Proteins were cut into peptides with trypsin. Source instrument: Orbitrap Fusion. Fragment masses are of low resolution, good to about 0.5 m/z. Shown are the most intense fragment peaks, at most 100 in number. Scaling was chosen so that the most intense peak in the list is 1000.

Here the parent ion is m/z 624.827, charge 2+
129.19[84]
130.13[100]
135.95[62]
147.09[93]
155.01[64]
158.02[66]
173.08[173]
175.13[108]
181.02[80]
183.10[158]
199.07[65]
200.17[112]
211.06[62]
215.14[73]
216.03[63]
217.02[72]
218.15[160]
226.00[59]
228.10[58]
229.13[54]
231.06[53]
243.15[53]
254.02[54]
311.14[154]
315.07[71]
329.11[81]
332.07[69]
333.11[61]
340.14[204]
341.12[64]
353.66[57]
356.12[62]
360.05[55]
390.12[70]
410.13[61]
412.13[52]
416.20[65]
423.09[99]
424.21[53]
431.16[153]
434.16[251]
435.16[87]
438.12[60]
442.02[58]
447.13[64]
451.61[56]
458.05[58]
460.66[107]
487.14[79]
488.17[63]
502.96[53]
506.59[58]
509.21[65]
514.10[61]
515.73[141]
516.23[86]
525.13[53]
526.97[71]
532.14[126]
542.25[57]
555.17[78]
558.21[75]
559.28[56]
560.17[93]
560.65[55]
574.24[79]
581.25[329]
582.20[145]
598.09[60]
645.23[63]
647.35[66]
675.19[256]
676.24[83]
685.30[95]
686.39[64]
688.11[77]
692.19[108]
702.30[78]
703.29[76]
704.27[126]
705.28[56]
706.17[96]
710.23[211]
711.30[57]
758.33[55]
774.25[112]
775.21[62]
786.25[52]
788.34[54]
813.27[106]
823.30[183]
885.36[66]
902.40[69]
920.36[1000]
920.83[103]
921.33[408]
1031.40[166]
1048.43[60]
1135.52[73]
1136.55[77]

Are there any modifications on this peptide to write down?
No, there is none to report.

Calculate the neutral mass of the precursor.
From (m/z − 1.00728) × 2 we get 1247.639 Da.

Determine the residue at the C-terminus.
K, that is, lysine.

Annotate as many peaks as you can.
147.09  y1
218.15  y2
434.16  y4
581.25  y5
710.23  y6
823.30  y7
920.36  y8
460.66  y8++
1048.43  y9
1135.52  y10
329.11  b3
1031.40  b9
416.20  y4-H2O
515.73  y9-H2O++
183.10  b2-H2O
311.14  b3-H2O
885.36  b8-NH3
173.08  a2
435.16  y4 isotope
582.20  y5 isotope
711.30  y6 isotope

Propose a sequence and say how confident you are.
ISQPLEFSEAK (99%)